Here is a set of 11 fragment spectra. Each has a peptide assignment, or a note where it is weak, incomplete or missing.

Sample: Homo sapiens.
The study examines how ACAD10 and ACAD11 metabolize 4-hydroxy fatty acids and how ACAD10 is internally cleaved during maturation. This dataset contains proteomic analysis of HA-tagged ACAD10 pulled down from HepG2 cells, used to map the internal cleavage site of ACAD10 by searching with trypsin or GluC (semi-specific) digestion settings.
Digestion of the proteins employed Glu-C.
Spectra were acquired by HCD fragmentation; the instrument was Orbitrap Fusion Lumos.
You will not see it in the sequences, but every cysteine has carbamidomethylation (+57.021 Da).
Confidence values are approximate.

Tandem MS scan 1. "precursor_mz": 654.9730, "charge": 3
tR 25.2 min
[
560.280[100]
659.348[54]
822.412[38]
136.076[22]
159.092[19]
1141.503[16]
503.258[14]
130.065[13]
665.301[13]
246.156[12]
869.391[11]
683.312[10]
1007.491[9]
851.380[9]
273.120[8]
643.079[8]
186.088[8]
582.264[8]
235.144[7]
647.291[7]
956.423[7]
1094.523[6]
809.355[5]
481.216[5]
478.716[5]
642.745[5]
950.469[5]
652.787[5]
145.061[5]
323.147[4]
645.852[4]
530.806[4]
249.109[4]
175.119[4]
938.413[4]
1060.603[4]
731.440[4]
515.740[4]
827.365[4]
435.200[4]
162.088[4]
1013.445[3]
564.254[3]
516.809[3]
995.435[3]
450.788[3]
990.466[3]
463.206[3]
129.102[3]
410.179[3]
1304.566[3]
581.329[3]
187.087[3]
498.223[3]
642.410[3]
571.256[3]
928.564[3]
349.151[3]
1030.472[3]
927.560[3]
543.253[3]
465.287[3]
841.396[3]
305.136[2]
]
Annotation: no ion series assigned
Putative IDs: unknown

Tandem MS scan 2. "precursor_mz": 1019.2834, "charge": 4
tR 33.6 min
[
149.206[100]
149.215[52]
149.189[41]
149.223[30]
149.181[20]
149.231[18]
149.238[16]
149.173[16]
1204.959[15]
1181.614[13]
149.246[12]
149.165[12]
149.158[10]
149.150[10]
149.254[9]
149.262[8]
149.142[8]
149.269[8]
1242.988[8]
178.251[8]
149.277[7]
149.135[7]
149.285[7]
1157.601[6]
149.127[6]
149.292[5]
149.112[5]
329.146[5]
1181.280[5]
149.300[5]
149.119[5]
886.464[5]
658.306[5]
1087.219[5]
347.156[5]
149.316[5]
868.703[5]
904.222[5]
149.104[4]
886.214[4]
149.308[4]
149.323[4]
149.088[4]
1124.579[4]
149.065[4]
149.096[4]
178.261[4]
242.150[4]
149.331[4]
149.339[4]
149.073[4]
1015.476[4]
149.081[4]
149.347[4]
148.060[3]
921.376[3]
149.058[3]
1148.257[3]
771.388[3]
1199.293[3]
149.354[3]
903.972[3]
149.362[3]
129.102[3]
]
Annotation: no ion series assigned
Putative IDs: unknown

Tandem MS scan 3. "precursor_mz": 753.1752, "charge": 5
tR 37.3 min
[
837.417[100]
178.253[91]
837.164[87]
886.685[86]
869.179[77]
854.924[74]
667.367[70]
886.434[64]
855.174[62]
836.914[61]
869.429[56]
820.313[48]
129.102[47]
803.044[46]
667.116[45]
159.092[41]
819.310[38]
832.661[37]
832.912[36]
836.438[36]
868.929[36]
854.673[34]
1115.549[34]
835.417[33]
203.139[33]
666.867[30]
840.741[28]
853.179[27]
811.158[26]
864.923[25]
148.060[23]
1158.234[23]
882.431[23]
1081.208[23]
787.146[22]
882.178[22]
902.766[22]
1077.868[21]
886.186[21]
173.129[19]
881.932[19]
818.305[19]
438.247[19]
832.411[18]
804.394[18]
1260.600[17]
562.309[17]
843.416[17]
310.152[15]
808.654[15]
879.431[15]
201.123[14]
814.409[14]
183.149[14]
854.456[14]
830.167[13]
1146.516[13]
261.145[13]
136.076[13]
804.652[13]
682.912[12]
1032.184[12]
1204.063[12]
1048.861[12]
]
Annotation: no ion series assigned
Putative IDs: not identified

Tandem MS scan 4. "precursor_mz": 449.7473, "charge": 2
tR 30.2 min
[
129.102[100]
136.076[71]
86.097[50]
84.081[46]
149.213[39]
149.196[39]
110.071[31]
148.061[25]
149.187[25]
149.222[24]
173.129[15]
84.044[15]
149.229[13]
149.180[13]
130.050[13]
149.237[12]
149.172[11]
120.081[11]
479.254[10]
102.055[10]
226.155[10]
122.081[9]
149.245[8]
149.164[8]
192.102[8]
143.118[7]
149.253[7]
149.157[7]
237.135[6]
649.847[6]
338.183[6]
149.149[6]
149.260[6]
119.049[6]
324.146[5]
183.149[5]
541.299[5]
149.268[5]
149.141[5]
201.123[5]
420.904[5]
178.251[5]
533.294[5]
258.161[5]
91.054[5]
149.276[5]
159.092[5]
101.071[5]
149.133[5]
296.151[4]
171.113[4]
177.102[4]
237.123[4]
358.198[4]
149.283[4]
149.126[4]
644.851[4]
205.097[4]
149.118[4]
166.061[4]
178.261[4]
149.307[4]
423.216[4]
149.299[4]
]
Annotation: no ion series assigned
Putative IDs: none found

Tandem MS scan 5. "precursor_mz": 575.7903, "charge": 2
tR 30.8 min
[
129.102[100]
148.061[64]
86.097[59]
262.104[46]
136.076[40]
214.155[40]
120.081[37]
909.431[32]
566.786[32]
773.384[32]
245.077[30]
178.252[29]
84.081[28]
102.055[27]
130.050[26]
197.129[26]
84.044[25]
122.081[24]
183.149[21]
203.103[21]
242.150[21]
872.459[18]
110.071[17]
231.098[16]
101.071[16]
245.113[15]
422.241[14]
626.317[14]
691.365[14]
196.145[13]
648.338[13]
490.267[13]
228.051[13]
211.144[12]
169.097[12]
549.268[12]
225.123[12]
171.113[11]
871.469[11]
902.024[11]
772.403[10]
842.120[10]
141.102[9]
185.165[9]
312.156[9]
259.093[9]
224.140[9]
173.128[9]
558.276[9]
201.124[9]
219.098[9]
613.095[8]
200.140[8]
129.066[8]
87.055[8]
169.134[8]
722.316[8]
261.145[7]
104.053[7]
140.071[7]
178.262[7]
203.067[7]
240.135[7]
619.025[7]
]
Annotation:
m/z 148.061: y1 +E
m/z 262.104: y2 +N
m/z 909.431: y8
m/z 242.150: b2 +QL
m/z 130.050: y1-H2O
m/z 245.077: y2-NH3
m/z 224.140: b2-H2O
m/z 225.123: b2-NH3
m/z 312.156: b3-NH3
m/z 626.317: b6-NH3
m/z 772.403: b7-H2O
m/z 773.384: b7-NH3
m/z 871.469: b8-H2O
m/z 872.459: b8-NH3
m/z 101.071: a1
m/z 214.155: a2
m/z 566.786: parent-H2O²⁺
m/z 173.128: internal LS-CO
m/z 200.140: internal AK
m/z 201.124: internal LS
m/z 490.267: internal KDFV
m/z 84.044: imm(E-H2O)
m/z 84.081: imm(K-NH3)
m/z 86.097: imm(L/I)
m/z 87.055: imm(N)
m/z 102.055: imm(E)
m/z 120.081: imm(F)
Putative IDs:
1. QLSAKDFVNE, 90%

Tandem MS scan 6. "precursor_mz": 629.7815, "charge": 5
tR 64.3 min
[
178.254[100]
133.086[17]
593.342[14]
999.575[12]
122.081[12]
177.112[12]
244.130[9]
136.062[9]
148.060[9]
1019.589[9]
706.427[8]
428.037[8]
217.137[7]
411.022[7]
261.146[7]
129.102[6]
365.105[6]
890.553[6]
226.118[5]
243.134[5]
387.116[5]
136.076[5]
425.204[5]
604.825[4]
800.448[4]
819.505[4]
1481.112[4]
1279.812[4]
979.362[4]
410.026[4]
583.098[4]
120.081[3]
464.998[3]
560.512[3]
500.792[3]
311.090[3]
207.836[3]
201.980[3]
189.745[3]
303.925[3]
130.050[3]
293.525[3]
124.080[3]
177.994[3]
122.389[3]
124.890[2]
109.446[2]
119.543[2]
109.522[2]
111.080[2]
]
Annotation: no ion series assigned
Putative IDs: unidentified

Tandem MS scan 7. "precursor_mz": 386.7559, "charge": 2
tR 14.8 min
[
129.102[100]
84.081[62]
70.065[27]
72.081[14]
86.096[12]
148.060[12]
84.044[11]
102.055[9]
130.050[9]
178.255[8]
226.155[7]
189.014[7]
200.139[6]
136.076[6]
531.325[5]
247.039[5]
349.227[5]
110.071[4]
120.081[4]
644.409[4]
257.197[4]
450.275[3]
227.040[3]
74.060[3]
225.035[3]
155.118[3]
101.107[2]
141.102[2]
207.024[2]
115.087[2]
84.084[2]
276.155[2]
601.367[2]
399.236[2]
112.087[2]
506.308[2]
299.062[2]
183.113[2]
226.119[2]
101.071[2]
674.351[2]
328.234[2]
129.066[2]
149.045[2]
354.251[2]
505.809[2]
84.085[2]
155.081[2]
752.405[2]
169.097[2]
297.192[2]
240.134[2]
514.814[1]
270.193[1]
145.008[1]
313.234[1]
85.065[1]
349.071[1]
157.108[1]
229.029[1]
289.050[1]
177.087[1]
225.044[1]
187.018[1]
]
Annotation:
m/z 531.325: y5
m/z 644.409: y6 +L
m/z 157.108: y1-H2O
m/z 101.107: a1
m/z 74.060: imm(T)
m/z 84.081: imm(K-NH3)
m/z 86.096: imm(L/I)
m/z 112.087: imm(R-NH3)
Putative IDs:
1. KLALATR, 15%
2. KLGVTVR, 10%
Another sequence also explains some of the peaks.

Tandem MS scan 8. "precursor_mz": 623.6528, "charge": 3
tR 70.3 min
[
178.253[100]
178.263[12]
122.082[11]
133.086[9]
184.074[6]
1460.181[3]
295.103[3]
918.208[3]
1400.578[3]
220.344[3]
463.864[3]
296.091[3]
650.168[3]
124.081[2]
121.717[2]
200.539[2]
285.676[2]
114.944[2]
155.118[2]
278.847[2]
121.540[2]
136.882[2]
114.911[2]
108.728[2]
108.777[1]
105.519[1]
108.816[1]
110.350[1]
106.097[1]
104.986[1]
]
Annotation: no ion series assigned
Putative IDs: not identified

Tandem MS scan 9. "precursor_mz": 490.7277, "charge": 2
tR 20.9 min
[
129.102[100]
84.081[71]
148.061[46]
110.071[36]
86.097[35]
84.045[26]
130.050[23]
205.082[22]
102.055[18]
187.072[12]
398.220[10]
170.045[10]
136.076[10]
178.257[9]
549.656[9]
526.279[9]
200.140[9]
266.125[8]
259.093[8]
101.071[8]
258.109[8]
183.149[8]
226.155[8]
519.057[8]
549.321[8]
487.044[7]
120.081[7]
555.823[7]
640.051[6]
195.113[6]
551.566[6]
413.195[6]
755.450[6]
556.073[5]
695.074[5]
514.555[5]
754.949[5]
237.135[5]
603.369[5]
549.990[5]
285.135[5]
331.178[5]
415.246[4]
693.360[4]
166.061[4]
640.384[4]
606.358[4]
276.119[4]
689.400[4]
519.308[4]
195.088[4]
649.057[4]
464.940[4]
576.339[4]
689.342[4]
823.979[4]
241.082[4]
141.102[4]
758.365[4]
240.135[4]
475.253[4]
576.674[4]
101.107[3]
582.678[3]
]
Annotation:
m/z 148.061: y1 +E
m/z 205.082: y2 +G
m/z 398.220: b3 +IFH
m/z 526.279: b4 +Q
m/z 689.342: b5 +Y
m/z 130.050: y1-H2O
m/z 187.072: y2-H2O
m/z 758.365: b6-H2O
m/z 413.195: internal FHQ
m/z 84.045: imm(E-H2O)
m/z 86.097: imm(L/I)
m/z 101.071: imm(Q)
m/z 102.055: imm(E)
m/z 110.071: imm(H)
m/z 120.081: imm(F)
m/z 136.076: imm(Y)
Putative IDs:
1. IFHQYSGE, 90%

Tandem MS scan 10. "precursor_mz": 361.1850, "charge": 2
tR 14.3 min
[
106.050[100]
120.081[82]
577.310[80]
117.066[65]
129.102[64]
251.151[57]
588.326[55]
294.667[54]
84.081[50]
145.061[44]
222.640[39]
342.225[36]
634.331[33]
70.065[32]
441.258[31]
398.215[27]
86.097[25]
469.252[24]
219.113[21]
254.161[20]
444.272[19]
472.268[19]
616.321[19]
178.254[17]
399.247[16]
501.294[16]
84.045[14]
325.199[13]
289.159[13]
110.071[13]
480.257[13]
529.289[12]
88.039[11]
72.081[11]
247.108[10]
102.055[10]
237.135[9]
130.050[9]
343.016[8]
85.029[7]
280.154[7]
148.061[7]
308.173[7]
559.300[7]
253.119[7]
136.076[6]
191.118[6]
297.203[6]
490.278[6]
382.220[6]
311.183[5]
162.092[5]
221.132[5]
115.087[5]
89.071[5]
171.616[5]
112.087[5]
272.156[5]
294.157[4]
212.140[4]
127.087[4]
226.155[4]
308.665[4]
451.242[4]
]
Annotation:
m/z 106.050: y1 +S
m/z 253.119: y2 +F
m/z 480.257: y4 +RA
m/z 577.310: y5 +P
m/z 289.159: y5²⁺
m/z 634.331: y6 +G
m/z 145.061: b2 +SG
m/z 398.215: b4 +PR
m/z 469.252: b5 +A
m/z 616.321: b6 +F
m/z 308.665: b6²⁺
m/z 88.039: y1-H2O
m/z 559.300: y5-H2O
m/z 280.154: y5-H2O²⁺
m/z 451.242: b5-H2O
m/z 117.066: a2
m/z 441.258: a5
m/z 588.326: a6
m/z 191.118: internal AF-CO
m/z 219.113: internal AF
m/z 254.161: internal PR
m/z 311.183: internal GPR
m/z 325.199: internal PRA
m/z 382.220: internal GPRA
m/z 472.268: internal PRAF
m/z 70.065: imm(P)
m/z 112.087: imm(R-NH3)
m/z 120.081: imm(F)
Putative IDs:
1. SGPRAFS, 90%

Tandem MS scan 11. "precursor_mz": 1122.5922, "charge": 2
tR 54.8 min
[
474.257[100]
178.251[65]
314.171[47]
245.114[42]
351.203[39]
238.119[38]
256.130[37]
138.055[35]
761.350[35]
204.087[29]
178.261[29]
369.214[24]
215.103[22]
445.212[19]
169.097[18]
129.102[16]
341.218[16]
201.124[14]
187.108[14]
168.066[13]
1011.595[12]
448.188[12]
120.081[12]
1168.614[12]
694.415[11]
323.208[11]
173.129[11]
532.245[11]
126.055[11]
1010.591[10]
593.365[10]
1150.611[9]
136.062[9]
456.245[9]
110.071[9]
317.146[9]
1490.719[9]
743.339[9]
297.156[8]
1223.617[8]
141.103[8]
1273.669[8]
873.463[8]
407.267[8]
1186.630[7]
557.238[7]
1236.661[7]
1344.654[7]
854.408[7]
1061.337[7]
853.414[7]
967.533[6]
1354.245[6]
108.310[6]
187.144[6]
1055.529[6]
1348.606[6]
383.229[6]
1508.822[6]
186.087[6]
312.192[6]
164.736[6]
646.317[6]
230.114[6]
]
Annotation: no ion series assigned
Putative IDs: no peptide assigned